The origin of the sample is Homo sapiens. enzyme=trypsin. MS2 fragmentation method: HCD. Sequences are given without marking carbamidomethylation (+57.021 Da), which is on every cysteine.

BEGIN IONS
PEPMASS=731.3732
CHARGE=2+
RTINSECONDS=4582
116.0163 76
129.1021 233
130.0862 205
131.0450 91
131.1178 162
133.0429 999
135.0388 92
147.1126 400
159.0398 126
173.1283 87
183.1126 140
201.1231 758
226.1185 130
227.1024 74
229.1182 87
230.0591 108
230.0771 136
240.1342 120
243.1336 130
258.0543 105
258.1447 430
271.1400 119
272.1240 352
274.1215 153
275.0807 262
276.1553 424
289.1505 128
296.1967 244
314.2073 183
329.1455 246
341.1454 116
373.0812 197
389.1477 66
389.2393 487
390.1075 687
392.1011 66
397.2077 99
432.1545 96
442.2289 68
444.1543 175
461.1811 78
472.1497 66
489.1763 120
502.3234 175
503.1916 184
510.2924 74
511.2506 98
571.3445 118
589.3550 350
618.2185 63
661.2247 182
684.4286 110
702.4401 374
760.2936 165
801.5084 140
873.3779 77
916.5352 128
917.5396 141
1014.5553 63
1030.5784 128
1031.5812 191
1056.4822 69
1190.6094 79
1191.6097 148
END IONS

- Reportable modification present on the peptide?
  Yes, it carries carbamylation on the N-terminus.

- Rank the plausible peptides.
  * (carb)-DICNDVLSLLEK, 99%

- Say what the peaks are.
  129.1021 is y1-18 | 130.0862 is y1-17 | 131.0450 is a1 | 133.0429 is immonium C(cam) | 147.1126 is y1 | 159.0398 is b1 | 258.1447 is y2-18 | 272.1240 is b2 | 276.1553 is y2 | 296.1967 is int LSL-18 | 314.2073 is int LSL | 329.1455 is int NDV | 389.2393 is y3 | 390.1075 is int CND | 432.1545 is b3 | 442.2289 is int NDVL | 489.1763 is int CNDV | 502.3234 is y4 | 503.1916 is int ICND | 571.3445 is y5-18 | 589.3550 is y5 | 661.2247 is b5 | 684.4286 is y6-18 | 702.4401 is y6 | 760.2936 is b6 | 801.5084 is y7 | 873.3779 is b7 | 916.5352 is y8 | 917.5396 is y8 13C | 1030.5784 is y9 | 1190.6094 is y10